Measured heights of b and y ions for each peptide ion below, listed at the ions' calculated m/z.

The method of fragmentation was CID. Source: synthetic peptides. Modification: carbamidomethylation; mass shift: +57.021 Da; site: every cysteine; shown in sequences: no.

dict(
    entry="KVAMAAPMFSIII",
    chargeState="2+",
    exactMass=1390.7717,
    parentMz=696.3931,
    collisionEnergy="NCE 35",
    peak_mz=np.array([245.186,299.208,430.248,445.302,474.246,501.285,517.762,572.323,574.304,592.370,630.846,800.416,820.464,891.501,947.484,962.538,1034.516,1093.578,1147.600,1164.616,1260.684]),
    abundance=np.array([0.090,0.020,0.050,0.020,0.020,0.180,0.050,0.380,0.300,0.040,1.000,0.030,0.240,0.060,0.050,0.050,0.050,0.020,0.400,0.040,0.030]),
    assignment=["y2","b3","b4","y4","b9^2","b5","b10^2","b6","b11^2","y5","b12^2","b8","y7","y8","b9","y9","b10","y10","b11","y11","b12"]
)

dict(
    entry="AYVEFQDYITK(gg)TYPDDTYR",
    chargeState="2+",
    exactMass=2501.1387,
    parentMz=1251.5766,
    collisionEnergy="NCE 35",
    peak_mz=np.array([439.230,463.219,554.257,610.287,669.284,738.346,766.337,853.373,868.912,917.438,929.400,946.937,1016.436,1020.471,1030.448,1032.465,1084.992,1129.520,1134.526,1230.568,1272.585,1373.633,1472.706,1486.717,1573.753,1649.781,1736.817,1764.807,1892.866,1948.896]),
    abundance=np.array([0.140,0.030,0.200,0.040,0.040,0.050,1.000,0.070,0.010,0.020,0.630,0.010,0.130,0.100,0.790,0.030,0.050,0.210,0.050,0.080,0.260,0.620,0.140,0.230,0.110,0.210,0.220,0.140,0.050,0.020]),
    assignment=["y3","b4","y4","b5","y5","b6","y6","b7","b13^2","b14^2","y7","y14^2","b8","y15^2","y8","b16^2","y16^2","b9","y17^2","b10","y9","y10","b11","y11","b12","y12","b13","y13","y14","b15"]
)

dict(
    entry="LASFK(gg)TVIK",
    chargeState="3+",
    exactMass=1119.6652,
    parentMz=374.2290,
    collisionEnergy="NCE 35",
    peak_mz=np.array([130.602,147.113,185.128,230.660,260.197,272.160,331.187,351.729,359.265,425.263,431.245,460.313,468.779,487.787,504.298,702.451,861.483]),
    abundance=np.array([0.020,0.060,0.170,0.010,0.110,0.020,0.060,0.040,0.070,0.060,0.040,0.410,1.000,0.010,0.400,0.040,0.020]),
    assignment=["y2^2","y1","b2","y4^2","y2","b3","b5^2","y5^2","y3","y6^2","b7^2","y4","y7^2","b8^2","y8^2","y5","b7"]
)

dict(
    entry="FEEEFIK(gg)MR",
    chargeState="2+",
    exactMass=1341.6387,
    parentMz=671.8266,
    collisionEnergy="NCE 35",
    peak_mz=np.array([277.118,306.159,331.194,404.729,406.161,469.250,519.251,533.771,535.203,548.297,584.771,598.292,661.381,682.272,795.356,808.450,937.492,1037.494,1066.535,1168.534,1195.578]),
    abundance=np.array([0.260,0.230,0.010,0.020,0.180,0.010,0.040,0.120,0.180,1.000,0.010,0.070,0.470,0.080,0.230,0.530,0.310,0.150,0.430,0.100,0.020]),
    assignment=["b2","y2","y4^2","y5^2","b3","y6^2","b7^2","y7^2","b4","y3","b8^2","y8^2","y4","b5","b6","y5","y6","b7","y7","b8","y8"]
)

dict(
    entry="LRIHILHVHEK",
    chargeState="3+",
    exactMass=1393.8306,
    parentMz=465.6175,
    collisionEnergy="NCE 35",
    peak_mz=np.array([147.113,260.671,270.192,276.155,317.213,325.174,373.755,381.716,383.277,413.214,438.259,442.285,491.819,506.788,512.283,520.335,560.349,563.330,624.870,633.419,641.381,649.342,746.504,762.426,875.510,883.562,982.631]),
    abundance=np.array([0.050,0.090,0.020,0.070,0.410,0.270,0.470,0.340,0.020,0.140,0.300,0.340,0.070,0.020,0.280,0.710,0.510,0.070,0.650,1.000,0.010,0.620,0.290,0.230,0.020,0.040,0.130]),
    assignment=["y1","b4^2","b2","y2","b5^2","y5^2","b6^2","y6^2","b3","y3","y7^2","b7^2","b8^2","y8^2","y4","b4","b9^2","y9^2","b10^2","b5","y10^2","y5","b6","y6","y7","b7","b8"]
)

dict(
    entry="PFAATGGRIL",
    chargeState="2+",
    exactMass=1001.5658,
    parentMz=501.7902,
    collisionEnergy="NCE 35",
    peak_mz=np.array([245.128,316.166,379.730,387.203,401.287,436.243,453.264,458.309,488.250,515.330,545.272,616.378,687.415,758.394,871.478,905.520]),
    abundance=np.array([0.370,0.410,0.170,0.270,0.030,0.400,0.030,0.150,0.150,0.480,0.030,0.690,0.470,1.000,0.020,0.110]),
    assignment=["b2","b3","y8^2","b4","y3","b9^2","y9^2","y4","b5","y5","b6","y6","y7","b8","b9","y9"]
)

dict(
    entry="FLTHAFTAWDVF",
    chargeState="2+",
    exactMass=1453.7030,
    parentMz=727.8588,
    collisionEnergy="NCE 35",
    peak_mz=np.array([265.155,359.190,362.207,380.182,409.713,538.272,566.261,570.303,595.785,637.298,645.319,717.372,818.420,889.457,1075.536,1190.563,1289.631]),
    abundance=np.array([0.030,0.020,0.010,0.040,0.010,0.040,0.090,0.020,0.490,0.190,1.000,0.080,0.080,0.210,0.310,0.250,0.050]),
    assignment=["y2","b6^2","b3","y3","b7^2","b9^2","y4","b5","b10^2","y5","b11^2","b6","b7","b8","b9","b10","b11"]
)

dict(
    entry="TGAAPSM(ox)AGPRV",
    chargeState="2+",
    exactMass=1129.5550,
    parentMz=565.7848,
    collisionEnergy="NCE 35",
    peak_mz=np.array([230.114,301.151,371.240,415.713,428.262,451.232,486.750,499.299,507.245,515.261,632.271,646.334,703.308,733.366,760.329,830.419,901.456]),
    abundance=np.array([0.190,0.210,0.040,0.410,0.080,0.280,0.060,0.050,0.090,0.010,0.010,0.020,0.030,0.040,0.020,1.000,0.080]),
    assignment=["b3","b4","y3","y8^2","y4","y9^2","y10^2","y5","b11^2","y11^2","b7","y6","b8","y7","b9","y8","y9"]
)

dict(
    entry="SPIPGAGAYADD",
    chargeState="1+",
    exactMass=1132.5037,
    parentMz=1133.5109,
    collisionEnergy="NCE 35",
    peak_mz=np.array([523.287,651.346,814.409,836.342,885.446,949.426,1000.473]),
    abundance=np.array([0.010,0.020,0.070,1.000,0.080,0.100,0.110]),
    assignment=["b6","b8","b9","y9","b10","y10","b11"]
)

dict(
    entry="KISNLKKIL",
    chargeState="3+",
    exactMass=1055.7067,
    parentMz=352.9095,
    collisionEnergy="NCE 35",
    peak_mz=np.array([406.771,408.271,443.261,463.313,464.813]),
    abundance=np.array([0.059,0.353,0.118,0.529,1.000]),
    assignment=["b7^2","y7^2","b4","b8^2","y8^2"]
)

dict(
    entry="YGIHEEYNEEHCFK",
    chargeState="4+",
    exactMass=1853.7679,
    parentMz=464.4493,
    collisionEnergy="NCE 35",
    peak_mz=np.array([147.113,221.092,296.139,360.660,454.212,482.203,507.874,545.568,563.735,564.575,568.238,591.271,628.256,692.777,761.307]),
    abundance=np.array([0.020,0.010,0.020,0.030,0.020,0.040,0.100,0.230,0.060,1.000,0.030,0.020,0.020,0.040,0.020]),
    assignment=["y1","b2","y4^2","y5^2","y3","y7^2","y11^3","y12^3","y8^2","y13^3","b9^2","y4","y9^2","y10^2","y11^2"]
)

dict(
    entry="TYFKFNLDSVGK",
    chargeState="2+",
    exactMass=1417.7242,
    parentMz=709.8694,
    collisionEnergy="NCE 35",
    peak_mz=np.array([204.134,265.118,303.203,390.235,401.200,412.187,504.280,505.262,515.256,540.282,558.772,577.814,618.346,659.346,687.350,732.389,801.393,879.457,914.477,1007.552,1029.504,1116.536,1154.620,1215.604,1272.626]),
    abundance=np.array([0.040,0.180,0.050,0.280,0.020,0.100,0.120,0.140,0.010,0.060,0.030,0.740,0.130,0.090,0.290,0.270,0.050,1.000,0.070,0.280,0.210,0.030,0.260,0.140,0.050]),
    assignment=["y2","b2","y3","y4","b6^2","b3","y9^2","y5","b8^2","b4","b9^2","y10^2","y6","y11^2","b5","y7","b6","y8","b7","y9","b8","b9","y10","b10","b11"]
)